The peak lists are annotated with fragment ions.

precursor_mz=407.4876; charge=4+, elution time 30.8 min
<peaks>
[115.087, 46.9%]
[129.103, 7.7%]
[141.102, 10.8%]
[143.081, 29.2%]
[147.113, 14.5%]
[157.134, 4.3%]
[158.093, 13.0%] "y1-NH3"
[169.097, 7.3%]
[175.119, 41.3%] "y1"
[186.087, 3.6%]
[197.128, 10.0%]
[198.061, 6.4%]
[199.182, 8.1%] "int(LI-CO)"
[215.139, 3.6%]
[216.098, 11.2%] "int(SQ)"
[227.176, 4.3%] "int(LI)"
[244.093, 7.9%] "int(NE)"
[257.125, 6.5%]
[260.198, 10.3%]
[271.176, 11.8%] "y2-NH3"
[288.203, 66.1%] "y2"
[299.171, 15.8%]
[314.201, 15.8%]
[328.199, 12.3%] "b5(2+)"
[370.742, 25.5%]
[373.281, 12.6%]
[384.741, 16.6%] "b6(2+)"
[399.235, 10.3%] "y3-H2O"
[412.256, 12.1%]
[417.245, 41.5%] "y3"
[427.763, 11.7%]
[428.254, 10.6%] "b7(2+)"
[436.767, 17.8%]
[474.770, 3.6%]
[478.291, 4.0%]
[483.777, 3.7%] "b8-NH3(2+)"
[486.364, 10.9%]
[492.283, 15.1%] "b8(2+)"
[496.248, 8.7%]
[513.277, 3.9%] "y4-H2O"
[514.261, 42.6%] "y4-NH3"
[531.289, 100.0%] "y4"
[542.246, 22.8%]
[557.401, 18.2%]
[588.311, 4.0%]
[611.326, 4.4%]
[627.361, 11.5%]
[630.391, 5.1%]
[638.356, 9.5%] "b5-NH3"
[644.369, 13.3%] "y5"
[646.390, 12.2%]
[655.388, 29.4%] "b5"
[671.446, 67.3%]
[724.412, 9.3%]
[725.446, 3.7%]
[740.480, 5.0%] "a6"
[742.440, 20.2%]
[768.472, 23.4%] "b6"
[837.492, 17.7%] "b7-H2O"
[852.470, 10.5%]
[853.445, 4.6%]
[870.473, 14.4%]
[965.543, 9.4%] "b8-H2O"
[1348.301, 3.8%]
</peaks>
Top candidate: KRQELISQLNEIR (confidence 0.99)
Modifications: none | Formula: C69H123N23O22 | Monoisotopic mass: 1625.9213 Da | Explained intensity: 51% | Bonds covered: 8 of 12 | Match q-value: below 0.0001 | Source protein: Nuclear segregation protein (SMACR_01685, A0A8S9A1Y0) | Location: 67-79 | Organism: Sordaria macrospora | Observed mass: 1625.921 Da | Order taken from the database: K1-L5

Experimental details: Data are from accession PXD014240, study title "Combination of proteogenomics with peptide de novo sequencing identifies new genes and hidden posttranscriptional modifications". The analysed material came from Sordaria macrospora. The sample: strain: R19027 (wild type); genotype: wild type; genome: PRJNA391581; material: mycelium; time: 7 days; medium: BMM liquid medium; method: trypsin digestion, pH 8. Enzymatic digestion was performed using trypsin.